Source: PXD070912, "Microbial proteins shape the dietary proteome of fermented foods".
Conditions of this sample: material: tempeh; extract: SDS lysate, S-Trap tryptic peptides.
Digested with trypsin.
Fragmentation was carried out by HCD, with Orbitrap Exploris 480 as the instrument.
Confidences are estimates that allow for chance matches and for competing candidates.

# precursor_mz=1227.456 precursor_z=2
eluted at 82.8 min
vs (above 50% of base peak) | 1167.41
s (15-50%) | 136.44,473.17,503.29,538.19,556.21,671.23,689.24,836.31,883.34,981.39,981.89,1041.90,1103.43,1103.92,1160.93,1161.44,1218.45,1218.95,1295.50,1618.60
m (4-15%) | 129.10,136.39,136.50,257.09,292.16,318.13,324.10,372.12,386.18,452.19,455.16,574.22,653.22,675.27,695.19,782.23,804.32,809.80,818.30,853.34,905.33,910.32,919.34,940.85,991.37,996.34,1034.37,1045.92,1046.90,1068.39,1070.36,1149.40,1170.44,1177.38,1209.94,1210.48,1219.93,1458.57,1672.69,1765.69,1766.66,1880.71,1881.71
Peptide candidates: {"C[Pyro-carbamidomethyl]LDTTDFC[Carbamidomethyl]YKPC[Carbamidomethyl]KSSDEDDD": "75%", "something else": "25%"}
Peaks accounted for:
257.09 b2
292.16 internal YK
318.13 internal DTT
324.10 internal C[Carbamidomethyl]Y
372.12 b3
386.18 internal KPC[Carbamidomethyl]
452.19 internal C[Carbamidomethyl]YK
455.16 b4-H2O
473.17 b4
556.21 b5-H2O
574.22 b5
671.23 b6-H2O
675.27 internal PC[Carbamidomethyl]KSSD
689.24 b6
695.19 y6
782.23 y7
809.80 y13++
818.30 b7-H2O
836.31 b7
883.34 y14++
910.32 y8
940.85 y15++
981.39 b16++
981.89 b16++ iso1
991.37 y16++
996.34 b8
1041.90 y17++
1045.92 b17++
1070.36 y9
1103.43 b18++
1149.40 y10-H2O
1160.93 b19++
1161.44 b19++ iso1
1167.41 y10
1218.45 p-H2O++
1218.95 p-NH3++
1295.50 y11
1458.57 y12
1618.60 y13
1672.69 b13
1880.71 y15
1881.71 y15 iso1